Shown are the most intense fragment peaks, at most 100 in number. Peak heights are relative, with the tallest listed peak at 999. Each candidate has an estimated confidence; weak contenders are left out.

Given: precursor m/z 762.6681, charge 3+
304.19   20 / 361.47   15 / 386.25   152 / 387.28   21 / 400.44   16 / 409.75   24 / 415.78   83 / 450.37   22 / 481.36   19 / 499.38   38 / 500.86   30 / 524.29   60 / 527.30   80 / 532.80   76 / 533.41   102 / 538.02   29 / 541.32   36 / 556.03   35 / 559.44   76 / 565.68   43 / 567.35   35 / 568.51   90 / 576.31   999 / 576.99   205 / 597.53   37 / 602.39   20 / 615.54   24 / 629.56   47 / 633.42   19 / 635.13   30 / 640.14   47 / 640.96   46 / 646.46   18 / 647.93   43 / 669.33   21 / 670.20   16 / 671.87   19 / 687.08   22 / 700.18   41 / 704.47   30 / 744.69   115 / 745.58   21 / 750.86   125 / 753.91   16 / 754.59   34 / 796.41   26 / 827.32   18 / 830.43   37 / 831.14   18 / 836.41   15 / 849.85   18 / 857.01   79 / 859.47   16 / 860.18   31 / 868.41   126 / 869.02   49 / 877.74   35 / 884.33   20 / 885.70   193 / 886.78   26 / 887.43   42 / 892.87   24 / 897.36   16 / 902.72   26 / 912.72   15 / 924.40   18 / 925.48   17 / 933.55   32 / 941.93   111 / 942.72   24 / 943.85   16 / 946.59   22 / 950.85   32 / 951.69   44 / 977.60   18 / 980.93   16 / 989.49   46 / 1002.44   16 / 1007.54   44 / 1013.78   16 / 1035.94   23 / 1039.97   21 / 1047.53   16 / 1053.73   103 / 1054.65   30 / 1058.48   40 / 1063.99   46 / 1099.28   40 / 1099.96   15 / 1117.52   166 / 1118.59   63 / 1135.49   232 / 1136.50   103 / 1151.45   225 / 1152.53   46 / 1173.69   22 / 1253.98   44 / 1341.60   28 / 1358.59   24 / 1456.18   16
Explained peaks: y3+ 386.25; y3+ M+1 387.28; y7++ 415.78; y8-H3PO4++ 450.37; y10-H3PO4++ 527.30; b13++ 532.80; b14++ 568.51; y10++ 576.31; y7+ 830.43; y17++ 857.01; b20-H2O++ 868.41; y18++ 885.70; b21-H2O++ 941.93; b14-H2O+ 1117.52; b14-H2O+ M+1 1118.59; b14+ 1135.49; b14+ M+1 1136.50; y10+ 1151.45; y10+ M+1 1152.53; b17-H3PO4+ 1358.59
Peptide candidates:
  ASTGTVGM[Oxidation]GAASGAPGS[Phospho]PSLM[Oxidation]PNR | very strong, 98%
PTMs: oxidation on M8, phosphorylation on S17 and oxidation on M21; Explained intensity: 51%; Cleavages seen: 6 of 23; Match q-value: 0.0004; Precursor neutral mass: 2284.982 Da

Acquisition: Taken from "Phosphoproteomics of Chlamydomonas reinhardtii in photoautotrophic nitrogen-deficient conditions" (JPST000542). Phosphopeptide-enriched digests of Chlamydomonas cells analysed by LC-MS/MS on an LTQ Orbitrap. The protease here was trypsin. Spectrometer: LTQ Orbitrap. Fragment m/z values are accurate only to about 0.5.